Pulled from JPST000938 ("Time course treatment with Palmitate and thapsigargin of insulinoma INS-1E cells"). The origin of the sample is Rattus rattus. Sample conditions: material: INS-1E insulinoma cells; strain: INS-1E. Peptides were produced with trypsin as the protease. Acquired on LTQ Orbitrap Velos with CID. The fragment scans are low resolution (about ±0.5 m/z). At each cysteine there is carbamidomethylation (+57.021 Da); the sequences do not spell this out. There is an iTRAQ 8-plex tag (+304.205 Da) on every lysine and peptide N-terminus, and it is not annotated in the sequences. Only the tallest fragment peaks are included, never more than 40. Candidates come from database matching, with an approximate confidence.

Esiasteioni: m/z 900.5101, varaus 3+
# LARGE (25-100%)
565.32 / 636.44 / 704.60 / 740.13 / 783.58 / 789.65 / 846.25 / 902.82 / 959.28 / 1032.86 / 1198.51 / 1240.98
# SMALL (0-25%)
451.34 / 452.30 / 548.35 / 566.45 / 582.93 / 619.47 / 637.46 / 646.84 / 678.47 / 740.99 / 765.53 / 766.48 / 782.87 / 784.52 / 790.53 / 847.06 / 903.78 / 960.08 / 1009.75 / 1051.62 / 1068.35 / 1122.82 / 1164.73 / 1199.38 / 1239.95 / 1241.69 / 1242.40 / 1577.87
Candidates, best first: {"M(+15.99)LLEDELQDAVLLLFANK": 0.99}
Modifications: oxidation on M1; Monoisotopic mass: 2698.5077 Da; Mass error: +0.3 ppm; Cleavages seen: 10 of 17; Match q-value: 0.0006; Order taken from the database: M1-L3, E4-E6, Q8-A10, A16-N17
Identified fragments: 451.34 = y_1, 548.35 = y_2-NH3 or b_2-NH3, 565.32 = y_2 or b_2, 582.93 = b_7++, 619.47 = y_3-NH3, 636.44 = y_3, 637.46 = y_3 isotope, 646.84 = y_9++ or b_8++, 678.47 = b_3, 704.60 = y_10++ or b_9++, 740.13 = b_10++, 765.53 = y_4-H2O, 766.48 = y_4-NH3, 783.58 = y_4, 784.52 = y_4 isotope, 789.65 = b_11++, 846.25 = b_12++, 902.82 = b_13++, 959.28 = b_14++, 1009.75 = y_6, 1032.86 = b_15++, 1051.62 = b_6, 1122.82 = y_7, 1164.73 = b_7, 1577.87 = b_11